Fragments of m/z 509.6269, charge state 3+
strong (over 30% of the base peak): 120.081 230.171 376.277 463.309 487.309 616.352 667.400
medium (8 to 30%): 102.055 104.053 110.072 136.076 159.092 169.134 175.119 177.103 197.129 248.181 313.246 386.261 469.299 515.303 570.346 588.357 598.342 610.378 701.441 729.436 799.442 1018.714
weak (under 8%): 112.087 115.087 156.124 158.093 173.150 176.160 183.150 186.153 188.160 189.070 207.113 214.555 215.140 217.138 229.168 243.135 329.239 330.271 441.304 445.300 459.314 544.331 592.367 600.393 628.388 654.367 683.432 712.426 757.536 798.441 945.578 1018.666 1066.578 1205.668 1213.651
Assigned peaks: y1 +K(+229.16) (376.28) | y2 +S (463.31) | y3 +F (610.38) | y4 +G (667.40) | y5 +M (798.44) | b2 +EK(+229.16) (487.31) | b3 +E (616.35) | b4 +L (729.44) | y2-H2O (445.30) | y3-H2O (592.37) | b2-H2O (469.30) | b3-H2O (598.34) | a1 (102.06) | a2 (459.31) | a3 (588.36) | a4 (701.44) | int. MG (189.07) | int. EL-CO (215.14) | int. EL (243.14) | int. K(+229.16)EL (600.39) | imm(M) (104.05) | imm(F) (120.08) | whole tag (230.17)
Putative peptide: EK(+229.16)ELMGFSK(+229.16) (confident)
Modified residues: a TMT 6/10/11-plex tag on K2 and a TMT 6/10/11-plex tag on K9
Chemical formula: C63[13C]8H117N13[15N]2O19S
Theoretical neutral mass: 1525.8580 Da
Precursor error: +0.6 ppm
Explained intensity: 71%
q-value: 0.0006
Protein's organism: Homo sapiens
Neutral mass: 1525.859 Da
Residues the ladder does not order: E1-K2

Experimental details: The specimen is from Homo sapiens. Sample details: strain: iPSC line with NKX2-1 GFP and SFTPC tdTomato reporters; material: iPSC-derived alveolar epithelial type 2 cells; genotype: doxycycline-inducible KRAS G12D in AAVS1; extract: whole proteome; tmt mix: doxycycline vs vehicle. The digesting enzyme was trypsin. Recorded on Q Exactive HF-X. Where isotope peaks gave a fragment's charge, it was converted to its singly charged m/z.